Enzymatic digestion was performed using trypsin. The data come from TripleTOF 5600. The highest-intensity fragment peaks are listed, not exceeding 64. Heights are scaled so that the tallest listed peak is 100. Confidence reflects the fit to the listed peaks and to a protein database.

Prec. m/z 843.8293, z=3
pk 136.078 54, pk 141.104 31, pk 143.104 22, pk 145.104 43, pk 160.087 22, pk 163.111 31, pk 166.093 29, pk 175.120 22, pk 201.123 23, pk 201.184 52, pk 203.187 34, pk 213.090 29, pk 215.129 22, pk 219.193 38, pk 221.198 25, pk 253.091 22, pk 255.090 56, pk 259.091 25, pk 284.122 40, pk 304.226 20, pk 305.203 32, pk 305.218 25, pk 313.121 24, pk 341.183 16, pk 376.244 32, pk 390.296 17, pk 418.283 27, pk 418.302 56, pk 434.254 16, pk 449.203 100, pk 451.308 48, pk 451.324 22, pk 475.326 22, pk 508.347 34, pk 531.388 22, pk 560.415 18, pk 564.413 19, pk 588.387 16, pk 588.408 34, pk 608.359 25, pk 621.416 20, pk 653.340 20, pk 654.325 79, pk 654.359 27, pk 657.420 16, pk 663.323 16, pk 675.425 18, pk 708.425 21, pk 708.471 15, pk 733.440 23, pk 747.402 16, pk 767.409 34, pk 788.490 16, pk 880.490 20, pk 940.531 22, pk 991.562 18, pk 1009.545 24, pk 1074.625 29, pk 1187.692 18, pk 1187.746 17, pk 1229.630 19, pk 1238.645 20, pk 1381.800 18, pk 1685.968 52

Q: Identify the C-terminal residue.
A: K = lysine.

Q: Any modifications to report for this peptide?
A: Yes. To be listed: an iTRAQ 8-plex tag on the N-terminus and an iTRAQ 8-plex tag on K18.

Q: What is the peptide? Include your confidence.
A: {"[iTRAQ8plex]-LGISLGTQILDENYSLGK[iTRAQ8plex]": "very high"}

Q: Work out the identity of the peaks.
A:
418.30 → b(1)+
136.08 → Imm-Y
588.41 → b(3)+
508.35 → y(2)+
305.22 → cleaved tag
451.32 → y(1)+
475.33 → b(2)+
621.42 → y(3)+
1229.63 → y(8)+
560.42 → a(3)+
675.43 → b(4)+
390.30 → a(1)+
1187.75 → b(9)+
657.42 → b(4)-H2O+
708.47 → y(4)+